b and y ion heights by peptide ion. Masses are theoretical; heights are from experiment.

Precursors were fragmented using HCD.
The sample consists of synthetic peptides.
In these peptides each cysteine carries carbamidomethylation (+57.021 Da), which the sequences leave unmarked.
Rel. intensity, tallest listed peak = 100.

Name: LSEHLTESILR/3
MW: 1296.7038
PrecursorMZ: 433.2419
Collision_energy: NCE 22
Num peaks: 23
175.119 3 y1+
201.123 6 b2+
201.147 1 y3++
244.663 2 y4++
288.203 11 y2+
290.658 1 b5++
341.182 3 b6++
359.708 1 y6++
401.287 6 y3+
405.703 4 b7++
449.219 2 b8++
467.225 6 b4+
484.780 12 y8++
488.319 19 y4+
549.301 14 y9++
580.309 3 b5+
592.817 100 y10++
617.362 11 y5+
681.357 2 b6+
718.409 9 y6+
810.399 2 b7+
831.493 4 y7+
897.431 2 b8+

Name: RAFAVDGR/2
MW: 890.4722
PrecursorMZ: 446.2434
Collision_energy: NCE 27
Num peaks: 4
232.140 16 y2+
446.251 100 b4+
660.346 13 b6+
735.378 2 y7+

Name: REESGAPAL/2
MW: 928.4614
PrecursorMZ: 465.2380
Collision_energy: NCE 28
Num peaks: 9
132.102 12 y1+
203.139 2 y2+
300.192 27 y3+
315.646 3 b6++
364.172 5 b7++
399.691 1 b8++
559.247 7 b5+
630.284 100 b6+
798.374 30 b8+

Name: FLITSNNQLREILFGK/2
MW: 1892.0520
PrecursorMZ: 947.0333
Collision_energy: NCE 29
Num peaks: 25
147.113 27 y1+
204.134 63 y2+
261.160 84 b2+
351.203 100 y3+
464.287 60 y4+
475.292 10 b4+
658.852 59 b11++
709.891 19 y12++
715.394 25 b12++
760.415 47 y13++
771.936 12 b13++
816.957 81 y14++
862.515 18 y7+
873.499 22 y15++
918.468 10 b8+
1103.657 10 y9+
1217.700 15 y10+
1316.696 21 b11+
1331.743 18 y11+
1418.775 31 y12+
1429.780 47 b12+
1519.823 49 y13+
1542.864 77 b13+
1689.932 38 b14+
1746.954 14 b15+

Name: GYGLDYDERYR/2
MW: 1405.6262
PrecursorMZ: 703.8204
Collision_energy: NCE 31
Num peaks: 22
175.119 18 y1+
221.092 12 b2+
278.114 31 b3+
338.182 8 y2+
369.680 3 y5++
391.198 4 b4+
451.212 100 y6++
494.283 10 y3+
506.225 4 b5+
508.725 8 y7++
565.267 4 y8++
593.778 17 y9++
623.326 26 y4+
669.288 2 b6+
675.310 7 y10++
738.353 3 y5+
784.315 6 b7+
901.416 5 y6+
1016.443 5 y7+
1069.458 5 b9+
1186.549 2 y9+
1232.522 4 b10+

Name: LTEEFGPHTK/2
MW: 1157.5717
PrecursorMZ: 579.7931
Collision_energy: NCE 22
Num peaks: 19
147.113 7 y1+
215.139 61 b2+
248.160 20 y2+
344.182 8 b3+
385.219 2 y3+
472.727 59 y8++
473.224 42 b4+
482.272 20 y4+
506.740 1 b9++
523.251 75 y9++
539.294 55 y5+
620.293 13 b5+
677.314 8 b6+
686.362 52 y6+
815.405 40 y7+
911.426 16 b8+
944.447 100 y8+
1012.473 9 b9+
1045.495 21 y9+

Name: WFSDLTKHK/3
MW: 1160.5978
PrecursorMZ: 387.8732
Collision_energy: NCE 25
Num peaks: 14
147.113 16 y1+
257.161 5 y4++
284.172 21 y2+
313.703 25 y5++
334.155 4 b2+
371.216 8 y6++
412.267 11 y3+
414.732 47 y7++
488.267 100 y8++
508.253 7 b8++
513.314 24 y4+
626.398 9 y5+
741.425 16 y6+
828.457 13 y7+

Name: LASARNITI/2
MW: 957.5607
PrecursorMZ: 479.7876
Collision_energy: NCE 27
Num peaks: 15
132.102 16 y1+
185.128 32 b2+
233.150 28 y2+
272.160 2 b3+
307.174 2 b6++
363.716 4 b7++
414.240 11 b8++
499.299 2 b5+
613.342 14 b6+
616.378 4 y5+
687.415 8 y6+
726.426 37 b7+
774.447 100 y7+
827.473 27 b8+
845.484 35 y8+

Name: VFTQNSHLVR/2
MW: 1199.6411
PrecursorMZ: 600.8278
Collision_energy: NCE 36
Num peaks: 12
175.119 33 y1+
247.144 33 b2+
274.187 19 y2+
387.271 17 y3+
477.759 19 y8++
524.330 23 y4+
551.294 10 y9++
611.362 37 y5+
725.405 76 y6+
853.464 47 y7+
954.512 100 y8+
1101.580 14 y9+

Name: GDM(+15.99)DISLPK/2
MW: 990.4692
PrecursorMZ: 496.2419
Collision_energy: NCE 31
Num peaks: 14
147.113 11 y1+
173.056 7 b2+
244.166 100 y2+
320.091 9 b3+
357.250 10 y3+
410.218 12 y7++
435.118 10 b4+
444.282 33 y4+
467.731 2 y8++
548.202 2 b5+
557.366 16 y5+
635.234 3 b6+
672.393 34 y6+
819.428 11 y7+

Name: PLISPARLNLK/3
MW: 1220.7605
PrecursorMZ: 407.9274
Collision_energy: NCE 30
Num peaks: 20
147.113 25 y1+
211.144 50 b2+
260.197 7 y2+
324.228 5 b3+
368.229 1 b7++
374.240 1 y3+
406.261 100 y7++
411.260 4 b4+
424.771 3 b8++
449.777 100 y8++
481.793 5 b9++
487.324 2 y4+
506.319 78 y9++
562.861 46 y10++
643.425 2 y5+
714.462 8 y6+
811.515 76 y7+
898.547 87 y8+
962.578 5 b9+
1011.631 6 y9+

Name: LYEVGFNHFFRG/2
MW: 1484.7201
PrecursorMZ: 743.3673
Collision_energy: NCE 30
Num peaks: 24
232.140 9 y2+
277.155 86 b2+
379.209 19 y3+
389.193 4 y6++
406.197 62 b3+
462.727 3 y7++
491.238 24 y8++
505.266 4 b4+
526.277 24 y4+
540.772 41 y9++
562.287 2 b5+
605.294 33 y10++
663.336 23 y5+
686.825 31 y11++
705.851 3 b11++
709.356 1 b6+
777.379 27 y6+
924.448 20 y7+
960.457 4 b8+
981.469 100 y8+
1080.537 46 y9+
1107.526 2 b9+
1209.580 48 y10+
1372.643 6 y11+

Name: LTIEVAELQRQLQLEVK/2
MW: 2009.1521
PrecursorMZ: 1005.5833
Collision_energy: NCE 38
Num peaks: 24
147.113 63 y1+
215.139 100 b2+
246.181 52 y2+
328.223 7 b3+
375.224 14 y3+
457.266 39 b4+
488.308 20 y4+
556.334 7 b5+
627.371 7 b6+
641.362 15 b11++
756.414 5 b7+
857.509 6 y7+
898.517 7 y15++
1013.610 16 y8+
1141.669 18 y9+
1153.658 11 b10+
1254.753 28 y10+
1281.716 20 b11+
1383.795 22 y11+
1394.800 15 b12+
1454.833 50 y12+
1522.859 16 b13+
1553.901 19 y13+
1682.944 9 y14+

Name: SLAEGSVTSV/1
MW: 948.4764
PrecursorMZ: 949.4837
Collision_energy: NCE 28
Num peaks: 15
201.123 36 b2+
205.118 14 y2+
272.160 41 b3+
306.166 39 y3+
401.203 57 b4+
405.234 12 y4+
458.225 41 b5+
492.266 5 y5+
545.257 100 b6+
549.288 20 y6+
644.325 50 b7+
678.330 30 y7+
745.373 61 b8+
749.368 30 y8+
832.405 16 b9+